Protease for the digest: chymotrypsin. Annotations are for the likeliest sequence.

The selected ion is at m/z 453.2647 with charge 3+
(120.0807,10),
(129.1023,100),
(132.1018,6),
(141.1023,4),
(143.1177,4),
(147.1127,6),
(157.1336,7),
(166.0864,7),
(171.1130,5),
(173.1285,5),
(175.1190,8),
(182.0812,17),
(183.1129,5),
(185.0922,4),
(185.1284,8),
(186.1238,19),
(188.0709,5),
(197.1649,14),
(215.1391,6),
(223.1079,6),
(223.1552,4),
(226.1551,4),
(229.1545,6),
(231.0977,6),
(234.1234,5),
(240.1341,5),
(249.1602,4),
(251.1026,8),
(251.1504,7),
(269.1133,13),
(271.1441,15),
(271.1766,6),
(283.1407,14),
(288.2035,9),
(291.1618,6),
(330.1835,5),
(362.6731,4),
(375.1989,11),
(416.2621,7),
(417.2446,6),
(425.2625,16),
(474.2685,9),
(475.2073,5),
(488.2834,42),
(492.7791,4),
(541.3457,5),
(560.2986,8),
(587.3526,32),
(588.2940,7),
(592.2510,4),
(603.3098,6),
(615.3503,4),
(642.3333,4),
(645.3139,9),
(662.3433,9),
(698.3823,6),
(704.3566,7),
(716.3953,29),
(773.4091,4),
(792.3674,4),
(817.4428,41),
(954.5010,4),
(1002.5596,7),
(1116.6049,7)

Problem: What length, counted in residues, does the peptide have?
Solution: Peptide length = 12 residues.

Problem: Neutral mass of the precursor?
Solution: It is 1356.772 Da, since (m/z − 1.00728) × 3 gives that value.

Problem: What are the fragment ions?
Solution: 132.1018 [y1]; 271.1766 [b5++]; 288.2035 [y2]; 417.2446 [y3]; 488.2834 [y4]; 492.7791 [y9-H2O++]; 541.3457 [b5]; 587.3526 [y5]; 615.3503 [y11++]; 698.3823 [y6-H2O]; 716.3953 [y6]; 817.4428 [y7]; 1002.5596 [y9]; 1116.6049 [y10]

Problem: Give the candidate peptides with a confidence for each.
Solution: KINGKTEVAERL
Probability correct: 0.99
Runners-up: n/a